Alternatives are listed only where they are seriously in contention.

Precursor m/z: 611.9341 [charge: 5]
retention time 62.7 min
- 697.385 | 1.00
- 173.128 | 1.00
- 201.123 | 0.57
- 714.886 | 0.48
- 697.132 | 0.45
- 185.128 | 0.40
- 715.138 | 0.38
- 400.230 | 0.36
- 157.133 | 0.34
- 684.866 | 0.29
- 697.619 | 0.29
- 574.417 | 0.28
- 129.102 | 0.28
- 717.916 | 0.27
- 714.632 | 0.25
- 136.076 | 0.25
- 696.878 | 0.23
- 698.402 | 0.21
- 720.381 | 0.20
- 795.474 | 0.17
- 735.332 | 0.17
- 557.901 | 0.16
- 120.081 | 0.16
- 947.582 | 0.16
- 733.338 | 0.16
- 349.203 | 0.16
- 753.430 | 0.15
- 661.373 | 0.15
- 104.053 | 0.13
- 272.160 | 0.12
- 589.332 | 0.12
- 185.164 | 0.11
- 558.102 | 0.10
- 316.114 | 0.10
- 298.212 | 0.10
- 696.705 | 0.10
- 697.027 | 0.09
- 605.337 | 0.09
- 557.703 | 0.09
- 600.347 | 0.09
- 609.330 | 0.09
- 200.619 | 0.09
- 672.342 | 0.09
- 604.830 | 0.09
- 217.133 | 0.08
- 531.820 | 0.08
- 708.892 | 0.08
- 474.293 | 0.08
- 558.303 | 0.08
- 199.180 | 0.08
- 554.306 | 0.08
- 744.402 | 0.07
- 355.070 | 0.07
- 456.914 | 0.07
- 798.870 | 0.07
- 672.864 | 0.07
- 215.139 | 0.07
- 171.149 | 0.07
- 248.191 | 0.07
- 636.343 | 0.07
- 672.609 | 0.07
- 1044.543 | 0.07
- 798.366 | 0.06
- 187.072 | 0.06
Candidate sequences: {"SLAPFDREPFTLGKKPPFSDKPSIPAGR": "90%"}
PTMs: none; Elemental formula: C141H219N37O39; Calculated monoisotopic mass: 3054.6291 Da; Error: +1.6 ppm; Explained intensity: 28%; Taxon: Homo sapiens; Order not fixed by the main ion series: S1-L2, P4-K15, P17-K21, S23-I24, P25-R28
Interpreted peaks:
- 120.081: immonium F
- 173.128: a2
- 200.619: y4 2+
- 201.123: b2
- 272.160: b3
- 349.203: y7 2+
- 400.230: y4
- 456.914: y13 3+
- 557.703: y25 5+
- 557.901: y25 5+ 13C
- 558.102: y25 5+ 13C2
- 558.303: y25 5+ 13C3
- 600.347: y6
- 636.343: y12 2+
- 684.866: y13 2+

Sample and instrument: The sample comes from Homo sapiens. Sample details: extract: whole proteome; method: triplex SILAC (light/medium/heavy), basic reversed-phase fractionation, Q Exactive; silac mix: light DMSO, medium lenalidomide 1 uM, heavy lenalidomide 10 uM; fraction: 01. Digestion: trypsin. Fragmented using HCD.